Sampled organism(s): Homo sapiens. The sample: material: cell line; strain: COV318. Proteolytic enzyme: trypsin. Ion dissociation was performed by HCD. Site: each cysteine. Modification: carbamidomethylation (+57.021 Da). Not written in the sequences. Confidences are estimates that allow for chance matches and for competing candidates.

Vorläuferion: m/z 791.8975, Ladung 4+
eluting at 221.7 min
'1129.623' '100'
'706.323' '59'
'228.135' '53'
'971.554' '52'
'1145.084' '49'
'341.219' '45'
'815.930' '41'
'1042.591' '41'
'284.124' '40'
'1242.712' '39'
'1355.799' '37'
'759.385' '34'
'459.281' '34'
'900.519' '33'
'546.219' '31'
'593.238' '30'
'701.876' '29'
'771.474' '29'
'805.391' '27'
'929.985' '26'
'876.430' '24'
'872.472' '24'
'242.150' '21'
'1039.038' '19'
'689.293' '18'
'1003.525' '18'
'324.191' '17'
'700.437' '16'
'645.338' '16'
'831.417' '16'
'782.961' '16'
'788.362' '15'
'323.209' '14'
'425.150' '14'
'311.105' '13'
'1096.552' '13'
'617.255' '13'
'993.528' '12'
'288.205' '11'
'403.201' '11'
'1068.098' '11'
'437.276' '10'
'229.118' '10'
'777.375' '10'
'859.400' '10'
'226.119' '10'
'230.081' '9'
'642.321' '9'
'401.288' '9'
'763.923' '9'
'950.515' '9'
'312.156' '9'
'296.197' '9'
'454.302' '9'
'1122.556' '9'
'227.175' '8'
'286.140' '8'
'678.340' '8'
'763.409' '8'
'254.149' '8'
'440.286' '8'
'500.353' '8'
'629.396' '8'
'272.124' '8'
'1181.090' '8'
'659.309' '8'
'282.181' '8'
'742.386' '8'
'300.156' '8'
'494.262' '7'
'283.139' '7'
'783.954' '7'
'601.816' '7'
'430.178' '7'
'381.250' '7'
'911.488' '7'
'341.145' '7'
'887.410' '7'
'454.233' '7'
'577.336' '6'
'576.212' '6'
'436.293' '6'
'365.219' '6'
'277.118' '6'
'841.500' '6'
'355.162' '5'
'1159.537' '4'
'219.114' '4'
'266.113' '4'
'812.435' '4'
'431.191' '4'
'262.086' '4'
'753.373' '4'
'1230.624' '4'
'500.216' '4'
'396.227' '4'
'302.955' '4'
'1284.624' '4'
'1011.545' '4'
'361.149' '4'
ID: YM[+15.9949]NPAIVAPDAFDIIDLSAGGQLTTDQRR
Reliability: 99%
Modifications: oxidation on M2 | Elemental formula: C137H218N38O46S | Monoisotopic mass: 3163.5608 Da | Mass error: +0.0 ppm | Intensity explained: 42% | From protein: Ras GTPase-activating-like protein IQGAP1 (IQGAP1, P46940) | Location: 1195-1223 | Species: Homo sapiens | Measured neutral mass: 3163.561 Da | Stretches of unproven order: Y1-M2, P4-A5, A19-D26, Q27-R29
Peak labels: [(459.28, "y3"), (601.82, "y11^2+"), (645.34, "y12^2+"), (701.88, "y13^2+"), (759.39, "y14^2+"), (815.93, "y15^2+"), (872.47, "y16^2+"), (929.99, "y17^2+"), (1003.53, "y18^2+"), (1039.04, "y19^2+"), (1096.55, "y20^2+"), (1145.08, "y21^2+"), (311.11, "b2"), (425.15, "b3"), (593.24, "b5"), (706.32, "b6"), (805.39, "b7"), (876.43, "b8"), (1159.54, "b11"), (361.15, "b3-64"), (576.21, "b5-17"), (642.32, "b6-64"), (689.29, "b6-17"), (788.36, "b7-17"), (812.44, "b8-64"), (859.40, "b8-17"), (282.18, "internal PAI"), (283.14, "internal NPA"), (284.12, "internal APD"), (355.16, "internal APDA"), (381.25, "internal PAIV"), (396.23, "internal NPAI"), (430.18, "internal M[+15.9949]NPA"), (431.19, "internal PDAF"), (546.22, "internal PDAFD")]